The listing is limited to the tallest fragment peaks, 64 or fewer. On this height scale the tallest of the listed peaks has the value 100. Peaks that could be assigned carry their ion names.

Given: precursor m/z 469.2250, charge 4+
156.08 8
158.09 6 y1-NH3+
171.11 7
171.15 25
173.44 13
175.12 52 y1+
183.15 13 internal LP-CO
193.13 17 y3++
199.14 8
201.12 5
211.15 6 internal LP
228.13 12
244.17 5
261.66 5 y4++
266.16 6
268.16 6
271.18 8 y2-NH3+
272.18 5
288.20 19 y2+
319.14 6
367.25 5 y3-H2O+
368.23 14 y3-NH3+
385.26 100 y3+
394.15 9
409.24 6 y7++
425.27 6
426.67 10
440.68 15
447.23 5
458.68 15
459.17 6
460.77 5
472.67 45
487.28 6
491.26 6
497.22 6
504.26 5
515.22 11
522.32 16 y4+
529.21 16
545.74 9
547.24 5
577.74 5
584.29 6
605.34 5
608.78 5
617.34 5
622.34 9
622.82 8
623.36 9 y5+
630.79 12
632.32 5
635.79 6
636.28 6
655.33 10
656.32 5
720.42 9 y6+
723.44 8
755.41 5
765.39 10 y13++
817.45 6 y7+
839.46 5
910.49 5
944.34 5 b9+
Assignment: AASDIAM[Oxidation]TELPPTHPIR plus a calcium ion in place of two protons (+37.947 Da), site not determined
Reliability: probable, 90%
Other possibilities: none found
Protein: 14-3-3 protein epsilon (Ywhae, P62259); Taxon: Mus musculus; Measured neutral mass: 1872.871 Da

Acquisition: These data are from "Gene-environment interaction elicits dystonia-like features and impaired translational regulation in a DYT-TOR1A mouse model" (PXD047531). The analysed material came from Mus musculus. Tissue lysed in RIPA buffer, acetone precipitated, reduced and alkylated, separated by SDS-PAGE, each lane cut into 15 slices and digested in-gel with trypsin; nanoLC-MS/MS on Orbitrap Fusion, 30 min C18 gradient, HCD, data-dependent label-free acquisition. Experimental condition: material: cerebral cortex; treatment: naive (no nerve injury); fraction: 5. The protease here was trypsin. Fragmentation by HCD; spectra measured on Orbitrap Fusion.